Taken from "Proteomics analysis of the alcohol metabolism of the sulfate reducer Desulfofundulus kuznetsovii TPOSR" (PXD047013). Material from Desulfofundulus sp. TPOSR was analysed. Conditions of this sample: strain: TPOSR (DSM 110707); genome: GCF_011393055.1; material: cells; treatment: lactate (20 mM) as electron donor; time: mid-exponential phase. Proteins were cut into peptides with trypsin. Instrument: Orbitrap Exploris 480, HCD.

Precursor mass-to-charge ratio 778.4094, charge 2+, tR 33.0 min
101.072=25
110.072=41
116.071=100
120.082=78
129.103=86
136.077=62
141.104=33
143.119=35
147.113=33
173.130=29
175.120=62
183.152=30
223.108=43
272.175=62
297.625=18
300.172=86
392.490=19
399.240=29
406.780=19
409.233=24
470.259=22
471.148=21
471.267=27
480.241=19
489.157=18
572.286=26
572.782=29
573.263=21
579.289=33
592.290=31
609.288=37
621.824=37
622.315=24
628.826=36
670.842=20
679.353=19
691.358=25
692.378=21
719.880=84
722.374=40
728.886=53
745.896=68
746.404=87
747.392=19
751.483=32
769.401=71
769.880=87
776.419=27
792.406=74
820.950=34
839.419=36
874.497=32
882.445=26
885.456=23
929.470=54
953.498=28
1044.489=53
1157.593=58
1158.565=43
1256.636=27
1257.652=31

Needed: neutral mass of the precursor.
The m/z less the proton mass (1.00728), all multiplied by 2, is 1554.804 Da.

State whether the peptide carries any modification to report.
None.

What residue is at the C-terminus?
Arginine [R].

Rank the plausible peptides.
LWVLDHTVTAMGGR
Confidence: 0.99

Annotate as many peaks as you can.
110.072 is immonium H, 175.120 is y1, 272.175 is a2, 300.172 is b2, 399.240 is b3, 579.289 is y11++, 592.290 is y6, 628.826 is y12++, 691.358 is y7, 746.404 is b6-H2O, 769.401 is prec-H2O++, 792.406 is y8, 929.470 is y9, 1044.489 is y10, 1157.593 is y11, 1256.636 is y12